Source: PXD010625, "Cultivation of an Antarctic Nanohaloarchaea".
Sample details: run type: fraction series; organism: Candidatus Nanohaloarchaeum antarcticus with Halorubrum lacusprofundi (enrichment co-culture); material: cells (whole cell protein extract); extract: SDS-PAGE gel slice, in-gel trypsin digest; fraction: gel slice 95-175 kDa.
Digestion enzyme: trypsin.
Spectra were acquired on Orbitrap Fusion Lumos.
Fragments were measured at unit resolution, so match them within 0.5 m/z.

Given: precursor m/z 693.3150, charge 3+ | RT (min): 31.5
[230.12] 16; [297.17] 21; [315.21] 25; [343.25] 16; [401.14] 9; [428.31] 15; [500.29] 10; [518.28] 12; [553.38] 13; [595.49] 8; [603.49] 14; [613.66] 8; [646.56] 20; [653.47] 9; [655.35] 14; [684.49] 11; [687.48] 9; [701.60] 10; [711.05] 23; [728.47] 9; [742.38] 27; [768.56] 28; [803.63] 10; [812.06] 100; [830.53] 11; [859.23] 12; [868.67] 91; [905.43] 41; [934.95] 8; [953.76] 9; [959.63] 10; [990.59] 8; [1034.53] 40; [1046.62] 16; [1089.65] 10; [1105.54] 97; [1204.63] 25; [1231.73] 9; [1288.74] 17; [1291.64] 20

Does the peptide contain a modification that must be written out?
No modifications to list.

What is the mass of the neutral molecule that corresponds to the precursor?
It comes to 2076.923 Da, via (m/z − 1.00728) × 3.

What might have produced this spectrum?
GDGLLSDESVAEYSHDVER (prob. 99%)

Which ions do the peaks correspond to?
b3 = 230.12; a4 = 315.21; b4 = 343.25; a5 = 428.31; y4-H2O = 500.29; y4 = 518.28; y9(2+) = 553.38; y11(2+) = 646.56; y5 = 655.35; precursor-H2O(3+) = 687.48; y12(2+) = 711.05; y6 = 742.38; y13(2+) = 768.56; y14(2+) = 812.06; y15(2+) = 868.67; y7 = 905.43; y17(2+) = 953.76; y8 = 1034.53; y9 = 1105.54; y10 = 1204.63; y11 = 1291.64

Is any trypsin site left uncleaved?
None present.

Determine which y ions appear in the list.
y4, y5, y6, y7, y8, y9, y10, y11, y12, y13, y14, y15 and y17.

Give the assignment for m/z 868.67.
m/z 868.67 is labelled y15(2+), which refers to the last 15 residues (LSDESVAEYSHDVER), charge 2+.

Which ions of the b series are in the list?
b3 and b4.